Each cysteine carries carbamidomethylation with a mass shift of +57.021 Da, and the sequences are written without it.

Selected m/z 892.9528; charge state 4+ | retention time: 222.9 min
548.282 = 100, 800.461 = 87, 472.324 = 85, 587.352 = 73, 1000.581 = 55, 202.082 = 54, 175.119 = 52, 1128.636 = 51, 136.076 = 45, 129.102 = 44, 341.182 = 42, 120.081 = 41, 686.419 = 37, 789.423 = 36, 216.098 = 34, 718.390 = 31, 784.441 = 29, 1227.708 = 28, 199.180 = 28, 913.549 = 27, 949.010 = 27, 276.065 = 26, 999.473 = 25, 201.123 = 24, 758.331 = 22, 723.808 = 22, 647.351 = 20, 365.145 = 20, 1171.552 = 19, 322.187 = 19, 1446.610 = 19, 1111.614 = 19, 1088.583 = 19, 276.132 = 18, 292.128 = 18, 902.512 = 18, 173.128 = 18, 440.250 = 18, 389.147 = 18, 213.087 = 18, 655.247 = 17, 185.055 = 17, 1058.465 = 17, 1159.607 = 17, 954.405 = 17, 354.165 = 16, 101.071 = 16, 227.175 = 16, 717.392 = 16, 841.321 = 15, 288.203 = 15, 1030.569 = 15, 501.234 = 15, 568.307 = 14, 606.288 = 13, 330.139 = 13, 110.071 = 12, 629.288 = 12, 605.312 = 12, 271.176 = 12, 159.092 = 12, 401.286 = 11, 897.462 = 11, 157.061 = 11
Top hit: SNYQLWHELCDLISQNPDKVQSLNVDAIIR (confidence 0.99)
Mods: only the fixed ones
Backbone bonds with an ion: 19 of 29
From protein: Pre-mRNA-splicing factor SYF1 (XAB2, Q9HCS7)
Location: 216-245
Protein's organism: Homo sapiens
Stretches of unproven order: S1-N2, Q4-L5, W6-E8, C10-D11, S14-N16, P17-K19
Annotation:
| m/z | ion |
|---|---|
| 175.119 | y1 |
| 288.203 | y2 |
| 401.286 | y3 |
| 472.324 | y4 |
| 587.352 | y5 |
| 686.419 | y6 |
| 800.461 | y7 |
| 913.549 | y8 |
| 1000.581 | y9 |
| 1128.636 | y10 |
| 1227.708 | y11 |
| 784.441 | y14^2 |
| 949.010 | y17^2 |
| 202.082 | b2 |
| 365.145 | b3 |
| 606.288 | b5 |
| 1058.465 | b8 |
| 1171.552 | b9 |
| 1446.610 | b11 |
| 723.808 | b11^2 |
| 271.176 | y2-NH3 |
| 1111.614 | y10-NH3 |
| 185.055 | b2-NH3 |
| 173.128 | IS-CO internal |
| 199.180 | LI-CO internal |
| 201.123 | IS internal |
| 213.087 | PD internal |
| 216.098 | SQ internal |
| 227.175 | LI internal |
| 276.065 | CD internal |
| 292.128 | YQ internal |
| 330.139 | SQN internal |
| 341.182 | PDK internal |
| 389.147 | LCD internal |
| 440.250 | PDKV internal |
| 568.307 | PDKVQ internal |
| 101.071 | imm(Q) |
| 110.071 | imm(H) |
| 136.076 | imm(Y) |
| 159.092 | imm(W) |

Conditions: Species of origin: Homo sapiens. The sample: material: peripheral blood mononuclear cells; treatment: untreated control; extract: nuclear proteins; method: Q Exactive LC-MS/MS. Cleavage enzyme: trypsin. The data were collected using HCD fragmentation.